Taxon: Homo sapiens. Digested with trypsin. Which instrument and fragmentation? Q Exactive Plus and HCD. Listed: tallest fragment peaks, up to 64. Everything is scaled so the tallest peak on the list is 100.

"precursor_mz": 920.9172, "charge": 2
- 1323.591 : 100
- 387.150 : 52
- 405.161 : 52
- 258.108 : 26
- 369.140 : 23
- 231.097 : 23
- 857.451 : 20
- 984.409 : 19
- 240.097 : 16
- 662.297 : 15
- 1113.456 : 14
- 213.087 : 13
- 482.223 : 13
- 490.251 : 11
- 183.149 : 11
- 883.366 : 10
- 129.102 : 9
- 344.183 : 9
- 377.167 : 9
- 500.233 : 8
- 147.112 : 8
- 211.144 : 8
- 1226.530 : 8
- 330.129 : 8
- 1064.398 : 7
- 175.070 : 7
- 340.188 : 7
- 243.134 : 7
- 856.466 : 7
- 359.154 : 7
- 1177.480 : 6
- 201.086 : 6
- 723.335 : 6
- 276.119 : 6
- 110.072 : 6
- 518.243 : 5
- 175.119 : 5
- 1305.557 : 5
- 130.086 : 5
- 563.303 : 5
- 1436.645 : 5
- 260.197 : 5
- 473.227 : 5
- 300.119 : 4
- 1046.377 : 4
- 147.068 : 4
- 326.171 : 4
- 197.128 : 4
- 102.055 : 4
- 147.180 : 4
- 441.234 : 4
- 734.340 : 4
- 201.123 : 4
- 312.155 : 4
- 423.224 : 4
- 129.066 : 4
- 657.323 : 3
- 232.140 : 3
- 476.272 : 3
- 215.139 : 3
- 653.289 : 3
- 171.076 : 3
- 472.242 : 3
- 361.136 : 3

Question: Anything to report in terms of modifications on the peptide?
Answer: Yes, the peptide carries carbamidomethylation on C10 and carbamidomethylation on C11.

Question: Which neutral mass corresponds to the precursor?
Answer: (m/z − 1.00728) × 2 = 1839.820 Da.

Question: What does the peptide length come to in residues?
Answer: It has 16 residues.

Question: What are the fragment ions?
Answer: 147.112 y1 | 260.197 y2 | 476.272 y4 | 563.303 y5 | 723.335 y6 | 883.366 y7 | 984.409 y8 | 1113.456 y9 | 1226.530 y10 | 1323.591 y11 | 662.297 y11++ | 175.070 b2 | 276.119 b3 | 405.161 b4 | 518.243 b5 | 129.102 y1-H2O | 130.086 y1-NH3 | 653.289 y11-H2O++ | 258.108 b3-H2O | 387.150 b4-H2O | 500.233 b5-H2O | 377.167 a4 | 490.251 a5 | 183.149 internal-IP-CO | 211.144 internal-IP | 213.087 internal-TE-H2O | 215.139 internal-EI-CO | 231.097 internal-TE | 243.134 internal-EI | 326.171 internal-TEI-H2O | 340.188 internal-EIP | 344.183 internal-TEI | 441.234 internal-TEIP | 102.055 imm. E

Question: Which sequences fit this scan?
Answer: SSTEIPLETC[+57.0215]C[+57.0215]SSELK
Conf.: firm